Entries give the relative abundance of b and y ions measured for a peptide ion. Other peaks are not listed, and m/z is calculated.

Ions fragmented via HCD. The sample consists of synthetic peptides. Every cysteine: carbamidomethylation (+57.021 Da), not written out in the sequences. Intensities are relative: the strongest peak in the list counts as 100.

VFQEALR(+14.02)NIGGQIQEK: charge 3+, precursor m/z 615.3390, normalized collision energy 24
mz: 247.144 | i: 18 | ann: b2+
mz: 375.203 | i: 6 | ann: b3+
mz: 380.203 | i: 1 | ann: y7++
mz: 404.214 | i: 1 | ann: y3+
mz: 429.745 | i: 4 | ann: b7++
mz: 486.767 | i: 9 | ann: b8++
mz: 493.767 | i: 1 | ann: y9++
mz: 504.245 | i: 3 | ann: b4+
mz: 517.298 | i: 1 | ann: y4+
mz: 543.309 | i: 8 | ann: b9++
mz: 571.819 | i: 1 | ann: b10++
mz: 575.282 | i: 2 | ann: b5+
mz: 578.825 | i: 6 | ann: y10++
mz: 635.367 | i: 10 | ann: y11++
mz: 670.886 | i: 17 | ann: y12++
mz: 702.378 | i: 4 | ann: y6+
mz: 735.407 | i: 46 | ann: y13++
mz: 759.400 | i: 31 | ann: y7+
mz: 799.436 | i: 100 | ann: y14++
mz: 858.483 | i: 1 | ann: b7+
mz: 872.484 | i: 1 | ann: y8+
mz: 872.971 | i: 20 | ann: y15++
mz: 972.526 | i: 5 | ann: b8+
mz: 986.527 | i: 3 | ann: y9+

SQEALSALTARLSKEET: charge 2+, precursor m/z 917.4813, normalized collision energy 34
mz: 120.066 | i: 3 | ann: y1+
mz: 216.098 | i: 100 | ann: b2+
mz: 345.140 | i: 70 | ann: b3+
mz: 378.151 | i: 1 | ann: y3+
mz: 416.178 | i: 54 | ann: b4+
mz: 506.246 | i: 8 | ann: y4+
mz: 529.262 | i: 7 | ann: b5+
mz: 593.278 | i: 4 | ann: y5+
mz: 616.294 | i: 3 | ann: b6+
mz: 653.354 | i: 3 | ann: y12++
mz: 687.331 | i: 3 | ann: b7+
mz: 706.362 | i: 3 | ann: y6+
mz: 709.896 | i: 2 | ann: y13++
mz: 745.415 | i: 3 | ann: y14++
mz: 793.431 | i: 7 | ann: b15++
mz: 800.415 | i: 1 | ann: b8+
mz: 809.936 | i: 4 | ann: y15++
mz: 857.952 | i: 7 | ann: b16++
mz: 862.463 | i: 8 | ann: y7+
mz: 933.500 | i: 16 | ann: y8+
mz: 1034.548 | i: 36 | ann: y9+
mz: 1128.601 | i: 6 | ann: b11+
mz: 1147.632 | i: 38 | ann: y10+
mz: 1218.669 | i: 43 | ann: y11+
mz: 1305.701 | i: 100 | ann: y12+
mz: 1328.717 | i: 6 | ann: b13+
mz: 1418.785 | i: 36 | ann: y13+
mz: 1456.812 | i: 5 | ann: b14+
mz: 1489.822 | i: 23 | ann: y14+
mz: 1585.854 | i: 1 | ann: b15+
mz: 1618.865 | i: 17 | ann: y15+

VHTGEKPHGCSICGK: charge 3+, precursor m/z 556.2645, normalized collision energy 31
mz: 147.113 | i: 4 | ann: y1+
mz: 204.134 | i: 6 | ann: y2+
mz: 237.135 | i: 48 | ann: b2+
mz: 338.182 | i: 6 | ann: b3+
mz: 364.165 | i: 9 | ann: y3+
mz: 459.700 | i: 2 | ann: y8++
mz: 508.226 | i: 5 | ann: y9++
mz: 524.246 | i: 1 | ann: b5+
mz: 564.281 | i: 2 | ann: y5+
mz: 572.273 | i: 6 | ann: y10++
mz: 652.314 | i: 2 | ann: b12++
mz: 665.306 | i: 24 | ann: y12++
mz: 715.829 | i: 100 | ann: y13++
mz: 724.312 | i: 2 | ann: y6+
mz: 732.330 | i: 2 | ann: b13++
mz: 760.840 | i: 2 | ann: b14++
mz: 781.333 | i: 13 | ann: y7+
mz: 784.359 | i: 3 | ann: y14++
mz: 918.392 | i: 3 | ann: y8+
mz: 1015.445 | i: 17 | ann: y9+

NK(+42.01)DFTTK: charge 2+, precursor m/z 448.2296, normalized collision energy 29
mz: 147.113 | i: 38 | ann: y1+
mz: 248.160 | i: 41 | ann: y2+
mz: 285.156 | i: 40 | ann: b2+
mz: 349.208 | i: 28 | ann: y3+
mz: 391.208 | i: 19 | ann: y6++
mz: 400.183 | i: 10 | ann: b3+
mz: 496.277 | i: 40 | ann: y4+
mz: 547.251 | i: 1 | ann: b4+
mz: 611.304 | i: 100 | ann: y5+
mz: 781.409 | i: 28 | ann: y6+

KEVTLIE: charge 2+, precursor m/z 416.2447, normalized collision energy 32
mz: 148.060 | i: 100 | ann: y1+
mz: 258.145 | i: 13 | ann: b2+
mz: 261.145 | i: 15 | ann: y2+
mz: 357.213 | i: 20 | ann: b3+
mz: 458.261 | i: 12 | ann: b4+
mz: 571.345 | i: 67 | ann: b5+
mz: 684.429 | i: 9 | ann: b6+

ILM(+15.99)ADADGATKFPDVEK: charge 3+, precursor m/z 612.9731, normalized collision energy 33
mz: 147.113 | i: 29 | ann: y1+
mz: 227.175 | i: 48 | ann: b2+
mz: 276.155 | i: 20 | ann: y2+
mz: 374.211 | i: 14 | ann: b3+
mz: 375.224 | i: 31 | ann: y3+
mz: 431.737 | i: 2 | ann: y7++
mz: 445.248 | i: 2 | ann: b4+
mz: 482.261 | i: 6 | ann: y8++
mz: 490.251 | i: 6 | ann: y4+
mz: 517.779 | i: 3 | ann: y9++
mz: 546.290 | i: 26 | ann: y10++
mz: 587.304 | i: 59 | ann: y5+
mz: 603.804 | i: 11 | ann: y11++
mz: 639.322 | i: 29 | ann: y12++
mz: 696.836 | i: 31 | ann: y13++
mz: 732.354 | i: 100 | ann: y14++
mz: 734.372 | i: 41 | ann: y6+
mz: 805.872 | i: 86 | ann: y15++
mz: 862.414 | i: 29 | ann: y16++
mz: 963.515 | i: 17 | ann: y8+
mz: 1034.552 | i: 6 | ann: y9+
mz: 1091.573 | i: 20 | ann: y10+
mz: 1206.600 | i: 12 | ann: y11+
mz: 1277.637 | i: 8 | ann: y12+
mz: 1392.664 | i: 8 | ann: y13+
mz: 1463.701 | i: 5 | ann: y14+

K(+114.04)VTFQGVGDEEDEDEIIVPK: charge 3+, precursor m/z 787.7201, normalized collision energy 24
mz: 147.113 | i: 7 | ann: y1+
mz: 244.166 | i: 100 | ann: y2+
mz: 342.214 | i: 14 | ann: b2+
mz: 343.234 | i: 42 | ann: y3+
mz: 388.208 | i: 6 | ann: b6++
mz: 443.261 | i: 9 | ann: b3+
mz: 456.318 | i: 11 | ann: y4+
mz: 523.767 | i: 6 | ann: b9++
mz: 569.402 | i: 5 | ann: y5+
mz: 588.288 | i: 8 | ann: b10++
mz: 590.330 | i: 13 | ann: b4+
mz: 698.445 | i: 3 | ann: y6+
mz: 710.323 | i: 4 | ann: b12++
mz: 718.388 | i: 20 | ann: b5+
mz: 775.410 | i: 37 | ann: b6+
mz: 813.472 | i: 18 | ann: y7+
mz: 822.386 | i: 4 | ann: y15++
mz: 832.358 | i: 5 | ann: b14++
mz: 874.478 | i: 33 | ann: b7+
mz: 896.879 | i: 21 | ann: b15++
mz: 931.500 | i: 6 | ann: b8+
mz: 942.514 | i: 13 | ann: y8+
mz: 953.421 | i: 25 | ann: b16++
mz: 1009.963 | i: 8 | ann: b17++
mz: 1010.473 | i: 10 | ann: y18++
mz: 1046.526 | i: 10 | ann: b9+
mz: 1057.541 | i: 34 | ann: y9+
mz: 1175.569 | i: 8 | ann: b10+
mz: 1186.584 | i: 23 | ann: y10+
mz: 1315.626 | i: 6 | ann: y11+
mz: 1430.653 | i: 5 | ann: y12+
mz: 1487.675 | i: 13 | ann: y13+

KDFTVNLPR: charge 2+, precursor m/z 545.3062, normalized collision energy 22
mz: 175.119 | i: 4 | ann: y1+
mz: 244.129 | i: 25 | ann: b2+
mz: 272.172 | i: 17 | ann: y2+
mz: 385.256 | i: 5 | ann: y3+
mz: 391.198 | i: 11 | ann: b3+
mz: 423.745 | i: 2 | ann: y7++
mz: 492.245 | i: 7 | ann: b4+
mz: 499.299 | i: 25 | ann: y4+
mz: 591.314 | i: 10 | ann: b5+
mz: 598.367 | i: 20 | ann: y5+
mz: 699.415 | i: 24 | ann: y6+
mz: 705.357 | i: 2 | ann: b6+
mz: 818.441 | i: 9 | ann: b7+
mz: 846.483 | i: 51 | ann: y7+
mz: 915.493 | i: 2 | ann: b8+
mz: 961.510 | i: 100 | ann: y8+

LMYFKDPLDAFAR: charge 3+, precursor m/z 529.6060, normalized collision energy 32
mz: 175.119 | i: 11 | ann: y1+
mz: 245.132 | i: 23 | ann: b2+
mz: 246.156 | i: 6 | ann: y2+
mz: 393.224 | i: 12 | ann: y3+
mz: 395.216 | i: 5 | ann: y7++
mz: 408.195 | i: 2 | ann: b3+
mz: 464.262 | i: 29 | ann: y4+
mz: 516.777 | i: 26 | ann: y9++
mz: 555.264 | i: 5 | ann: b4+
mz: 579.289 | i: 48 | ann: y5+
mz: 590.311 | i: 14 | ann: y10++
mz: 671.843 | i: 22 | ann: y11++
mz: 692.373 | i: 7 | ann: y6+
mz: 737.363 | i: 11 | ann: y12++
mz: 789.425 | i: 100 | ann: y7+
mz: 798.385 | i: 5 | ann: b6+
mz: 895.438 | i: 4 | ann: b7+
mz: 904.452 | i: 45 | ann: y8+
mz: 1032.547 | i: 20 | ann: y9+
mz: 1179.616 | i: 5 | ann: y10+

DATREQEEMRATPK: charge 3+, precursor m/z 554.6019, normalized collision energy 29
mz: 147.113 | i: 3 | ann: y1+
mz: 187.071 | i: 5 | ann: b2+
mz: 244.166 | i: 15 | ann: y2+
mz: 351.164 | i: 1 | ann: b6++
mz: 352.200 | i: 19 | ann: y6++
mz: 416.721 | i: 5 | ann: y7++
mz: 444.220 | i: 1 | ann: b4+
mz: 545.271 | i: 5 | ann: y9++
mz: 573.263 | i: 2 | ann: b5+
mz: 609.793 | i: 1 | ann: y10++
mz: 623.778 | i: 3 | ann: b10++
mz: 659.296 | i: 7 | ann: b11++
mz: 701.321 | i: 12 | ann: b6+
mz: 703.392 | i: 3 | ann: y6+
mz: 709.820 | i: 100 | ann: b12++
mz: 738.367 | i: 6 | ann: y12++
mz: 758.346 | i: 5 | ann: b13++
mz: 830.364 | i: 6 | ann: b7+
mz: 832.435 | i: 2 | ann: y7+
mz: 959.406 | i: 12 | ann: b8+

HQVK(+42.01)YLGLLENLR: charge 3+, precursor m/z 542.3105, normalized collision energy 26
mz: 175.119 | i: 3 | ann: y1+
mz: 266.125 | i: 4 | ann: b2+
mz: 268.153 | i: 27 | ann: b4++
mz: 288.203 | i: 2 | ann: y2+
mz: 322.690 | i: 17 | ann: y5++
mz: 349.685 | i: 17 | ann: b5++
mz: 365.193 | i: 2 | ann: b3+
mz: 379.232 | i: 5 | ann: y6++
mz: 402.246 | i: 16 | ann: y3+
mz: 406.227 | i: 10 | ann: b6++
mz: 407.743 | i: 2 | ann: y7++
mz: 434.737 | i: 33 | ann: b7++
mz: 464.285 | i: 4 | ann: y8++
mz: 491.279 | i: 5 | ann: b8++
mz: 531.289 | i: 63 | ann: y4+
mz: 535.299 | i: 39 | ann: b4+
mz: 547.821 | i: 1 | ann: b9++
mz: 644.373 | i: 80 | ann: y5+
mz: 698.362 | i: 75 | ann: b5+
mz: 757.457 | i: 21 | ann: y6+
mz: 811.446 | i: 14 | ann: b6+
mz: 814.478 | i: 100 | ann: y7+
mz: 868.468 | i: 61 | ann: b7+
mz: 927.562 | i: 11 | ann: y8+
mz: 981.552 | i: 29 | ann: b8+
mz: 1090.625 | i: 3 | ann: y9+

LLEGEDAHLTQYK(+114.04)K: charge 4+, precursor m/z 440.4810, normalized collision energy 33
mz: 147.113 | i: 67 | ann: y1+
mz: 227.175 | i: 90 | ann: b2+
mz: 276.661 | i: 4 | ann: y3++
mz: 356.218 | i: 5 | ann: b3+
mz: 368.205 | i: 4 | ann: y8+++
mz: 389.251 | i: 90 | ann: y2+
mz: 391.214 | i: 3 | ann: y5++
mz: 447.756 | i: 3 | ann: y6++
mz: 449.561 | i: 3 | ann: y10+++
mz: 516.285 | i: 45 | ann: y7++
mz: 538.270 | i: 9 | ann: b13+++
mz: 551.804 | i: 30 | ann: y8++
mz: 552.314 | i: 100 | ann: y3+
mz: 609.317 | i: 38 | ann: y9++
mz: 657.309 | i: 4 | ann: b6+
mz: 673.839 | i: 57 | ann: y10++
mz: 680.373 | i: 24 | ann: y4+
mz: 702.349 | i: 72 | ann: y11++
mz: 766.871 | i: 25 | ann: y12++
mz: 781.420 | i: 62 | ann: y5+
mz: 865.405 | i: 3 | ann: b8+
mz: 894.504 | i: 41 | ann: y6+
mz: 1031.563 | i: 13 | ann: y7+
mz: 1102.600 | i: 4 | ann: y8+
mz: 1217.627 | i: 2 | ann: y9+

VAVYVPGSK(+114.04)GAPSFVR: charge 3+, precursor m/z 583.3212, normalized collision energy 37
mz: 171.113 | i: 37 | ann: b2+
mz: 175.119 | i: 9 | ann: y1+
mz: 270.181 | i: 14 | ann: b3+
mz: 274.187 | i: 2 | ann: y2+
mz: 303.174 | i: 3 | ann: y5++
mz: 421.256 | i: 3 | ann: y3+
mz: 433.245 | i: 6 | ann: b4+
mz: 488.272 | i: 3 | ann: y8++
mz: 508.288 | i: 6 | ann: y4+
mz: 531.788 | i: 3 | ann: y9++
mz: 560.299 | i: 3 | ann: y10++
mz: 605.341 | i: 47 | ann: y5+
mz: 608.825 | i: 100 | ann: y11++
mz: 658.359 | i: 5 | ann: y12++
mz: 676.378 | i: 10 | ann: y6+
mz: 733.399 | i: 50 | ann: y7+
mz: 975.537 | i: 6 | ann: y8+
mz: 1062.569 | i: 6 | ann: y9+
mz: 1119.591 | i: 16 | ann: y10+
mz: 1216.643 | i: 40 | ann: y11+
mz: 1315.712 | i: 2 | ann: y12+